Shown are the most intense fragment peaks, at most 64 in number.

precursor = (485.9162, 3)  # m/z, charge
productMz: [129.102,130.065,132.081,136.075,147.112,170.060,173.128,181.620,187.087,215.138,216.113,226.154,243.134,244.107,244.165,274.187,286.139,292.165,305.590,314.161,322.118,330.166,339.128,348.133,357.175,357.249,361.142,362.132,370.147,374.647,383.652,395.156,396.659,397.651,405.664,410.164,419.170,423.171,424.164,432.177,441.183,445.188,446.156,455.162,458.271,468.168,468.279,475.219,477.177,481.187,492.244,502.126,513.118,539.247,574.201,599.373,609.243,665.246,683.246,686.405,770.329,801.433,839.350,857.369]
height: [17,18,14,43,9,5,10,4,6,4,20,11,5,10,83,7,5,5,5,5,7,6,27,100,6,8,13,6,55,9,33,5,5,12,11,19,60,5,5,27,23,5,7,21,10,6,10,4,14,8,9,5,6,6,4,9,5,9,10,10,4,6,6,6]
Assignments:
* 147.112 = y1 +K
* 244.165 = y2 +P
* 357.249 = y3 +I
* 599.373 = y5 +IE
* 686.405 = y6 +S
* 801.433 = y7 +D
* 292.165 = b2 +YK
* 492.244 = b4 +EA
* 770.329 = b6 +YD
* 857.369 = b7 +S
* 129.102 = y1-H2O
* 226.154 = y2-H2O
* 468.279 = y4-H2O
* 475.219 = b4-NH3
* 839.350 = b7-H2O
* 330.166 = int(SIE)
* 445.188 = int(DSIE)
* 136.075 = imm Y
Ranking: {"YKEAYDSIEIPK": "99%"}
Elemental formula: C67H102N14O22; Monoisotopic mass: 1454.7293 Da; Error: -1.7 ppm; Intensity explained: 27%; Bond coverage: 8 of 11; Precursor neutral mass: 1454.727 Da

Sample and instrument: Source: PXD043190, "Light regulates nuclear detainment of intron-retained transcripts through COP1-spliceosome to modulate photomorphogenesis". The sample under study is from Arabidopsis thaliana. The sample: genotype: DCS1 overexpression (YFP tag); treatment: immunoprecipitation bait DCS1 (YFP tag). Cleaved with trypsin. Instrument: Orbitrap Fusion, HCD.